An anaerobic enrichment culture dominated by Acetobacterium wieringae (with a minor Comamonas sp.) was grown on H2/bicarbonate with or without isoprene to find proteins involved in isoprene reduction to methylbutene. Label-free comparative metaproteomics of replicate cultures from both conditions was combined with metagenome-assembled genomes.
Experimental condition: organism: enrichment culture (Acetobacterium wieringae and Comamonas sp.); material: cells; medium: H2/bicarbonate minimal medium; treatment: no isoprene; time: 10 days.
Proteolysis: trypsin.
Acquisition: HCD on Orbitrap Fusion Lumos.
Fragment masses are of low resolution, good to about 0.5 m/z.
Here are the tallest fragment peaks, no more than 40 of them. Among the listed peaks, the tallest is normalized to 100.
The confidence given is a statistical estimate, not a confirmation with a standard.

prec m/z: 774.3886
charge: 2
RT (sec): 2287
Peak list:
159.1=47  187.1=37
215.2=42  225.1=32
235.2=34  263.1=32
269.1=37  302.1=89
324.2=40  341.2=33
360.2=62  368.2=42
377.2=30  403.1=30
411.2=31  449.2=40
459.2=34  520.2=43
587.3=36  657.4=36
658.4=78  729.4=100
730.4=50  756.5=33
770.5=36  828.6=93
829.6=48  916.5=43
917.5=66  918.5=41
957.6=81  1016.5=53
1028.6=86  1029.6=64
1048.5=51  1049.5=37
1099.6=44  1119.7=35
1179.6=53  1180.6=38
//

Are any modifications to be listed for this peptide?
No, nothing to report.

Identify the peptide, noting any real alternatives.
1. ADDFAAEVAAQVAAAK 0.99

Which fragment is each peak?
159.1: a2 | 187.1: b2 | 302.1: b3 | 360.2: y4 | 449.2: b4 | 459.2: y5 | 520.2: b5 | 587.3: y6 | 658.4: y7 | 729.4: y8 | 730.4: y8 M+1 | 828.6: y9 | 829.6: y9 M+1 | 957.6: y10 | 1028.6: y11 | 1029.6: y11 M+1 | 1099.6: y12

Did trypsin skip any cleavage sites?
No.

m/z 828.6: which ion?
Peak at m/z 828.6, assigned y9: the last 9 residues (VAAQVAAAK), charge 1+.

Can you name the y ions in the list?
y4, y5, y6, y7, y8, y9, y10, y11 and y12.